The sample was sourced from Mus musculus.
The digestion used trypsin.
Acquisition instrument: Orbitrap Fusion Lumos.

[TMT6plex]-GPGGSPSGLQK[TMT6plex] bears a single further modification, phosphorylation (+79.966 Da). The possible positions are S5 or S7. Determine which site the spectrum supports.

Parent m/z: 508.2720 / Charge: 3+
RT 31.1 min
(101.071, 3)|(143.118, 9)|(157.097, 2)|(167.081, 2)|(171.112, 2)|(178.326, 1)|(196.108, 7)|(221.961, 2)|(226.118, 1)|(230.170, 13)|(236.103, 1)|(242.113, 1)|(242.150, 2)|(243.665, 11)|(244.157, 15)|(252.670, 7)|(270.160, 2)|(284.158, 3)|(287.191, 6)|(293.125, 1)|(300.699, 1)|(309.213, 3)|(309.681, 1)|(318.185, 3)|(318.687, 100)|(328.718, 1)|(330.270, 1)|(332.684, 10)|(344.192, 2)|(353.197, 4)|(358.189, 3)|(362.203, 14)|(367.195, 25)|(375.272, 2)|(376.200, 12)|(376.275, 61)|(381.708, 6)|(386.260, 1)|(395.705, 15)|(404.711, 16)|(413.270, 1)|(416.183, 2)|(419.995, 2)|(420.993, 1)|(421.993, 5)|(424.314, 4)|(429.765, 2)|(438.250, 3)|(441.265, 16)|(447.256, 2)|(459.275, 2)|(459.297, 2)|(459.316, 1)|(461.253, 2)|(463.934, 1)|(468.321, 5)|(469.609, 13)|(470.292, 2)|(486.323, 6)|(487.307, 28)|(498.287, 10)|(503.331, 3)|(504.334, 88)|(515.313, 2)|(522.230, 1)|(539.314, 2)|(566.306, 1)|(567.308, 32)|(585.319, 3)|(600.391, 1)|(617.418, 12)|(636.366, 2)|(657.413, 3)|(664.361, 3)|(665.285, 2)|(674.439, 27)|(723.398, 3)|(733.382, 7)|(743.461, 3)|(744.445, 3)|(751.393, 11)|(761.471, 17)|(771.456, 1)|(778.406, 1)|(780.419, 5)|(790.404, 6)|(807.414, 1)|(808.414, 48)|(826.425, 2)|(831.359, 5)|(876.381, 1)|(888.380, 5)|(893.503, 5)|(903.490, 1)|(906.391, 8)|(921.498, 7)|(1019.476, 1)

The answer is S5, corresponding to [TMT6plex]-GPGGS[Phospho]PSGLQK[TMT6plex]. Putting the modification on S5 matches y6(2+) at 429.765, b5 at 665.285 and y5 at 761.471; putting it on S7 does not.

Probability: 99%
Fragment annotation: 376.275: y1, 504.334: y2, 252.670: y2(2+), 617.418: y3, 309.213: y3(2+), 674.439: y4, 761.471: y5, 429.765: y6(2+), 287.191: b1, 441.265: b3, 498.287: b4, 665.285: b5, 906.391: b8, 1019.476: b9, 486.323: y2-H2O, 487.307: y2-NH3, 244.157: y2-NH3(2+), 600.391: y3-NH3, 300.699: y3-NH3(2+), 657.413: y4-NH3, 743.461: y5-H2O, 744.445: y5-NH3, 567.308: b5-H3PO4, 664.361: b6-H3PO4, 751.393: b7-H3PO4, 831.359: b7-H2O, 808.414: b8-H3PO4, 888.380: b8-H2O, 921.498: b9-H3PO4, 413.270: a3, 470.292: a4, 143.118: int GL-CO, 171.112: int GL, 242.113: int PSG, 242.150: int LQ, 101.071: immonium Q, 230.170: cleaved tag